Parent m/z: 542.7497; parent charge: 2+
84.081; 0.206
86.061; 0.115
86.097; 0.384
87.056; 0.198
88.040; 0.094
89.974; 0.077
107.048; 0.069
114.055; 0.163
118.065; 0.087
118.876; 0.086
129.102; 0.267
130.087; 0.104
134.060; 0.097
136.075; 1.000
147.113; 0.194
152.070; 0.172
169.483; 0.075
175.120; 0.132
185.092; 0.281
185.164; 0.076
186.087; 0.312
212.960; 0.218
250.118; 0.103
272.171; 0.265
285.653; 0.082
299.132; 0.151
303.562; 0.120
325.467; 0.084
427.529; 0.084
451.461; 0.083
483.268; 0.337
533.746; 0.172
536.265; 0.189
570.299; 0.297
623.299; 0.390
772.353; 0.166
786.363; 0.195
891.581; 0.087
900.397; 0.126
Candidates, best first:
  [Acetyl]-AANYSSTSNK: 99%
Elemental formula: C44H69N13O19
Mass error: +1.5 ppm
Intensity explained: 55%
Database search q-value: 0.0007
Stretches of unproven order: S6-N9
Matched peaks: 84.081 is immonium K-17; 86.061 is a1; 87.056 is immonium N; 114.055 is b1; 129.102 is y1-18; 130.087 is y1-17; 136.075 is immonium Y; 147.113 is y1; 185.092 is b2; 186.087 is internal AN; 299.132 is b3; 533.746 is precursor-18^2+; 536.265 is y5; 623.299 is y6; 786.363 is y7; 900.397 is y8

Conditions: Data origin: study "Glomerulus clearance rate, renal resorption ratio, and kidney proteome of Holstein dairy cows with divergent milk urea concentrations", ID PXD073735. The sample material stems from Bos taurus. The sample: strain: German Holstein; material: kidney cortex and medulla; medium: total mixed ration, 15% crude protein. Protease: trypsin. Instrument of acquisition: Q Exactive HF.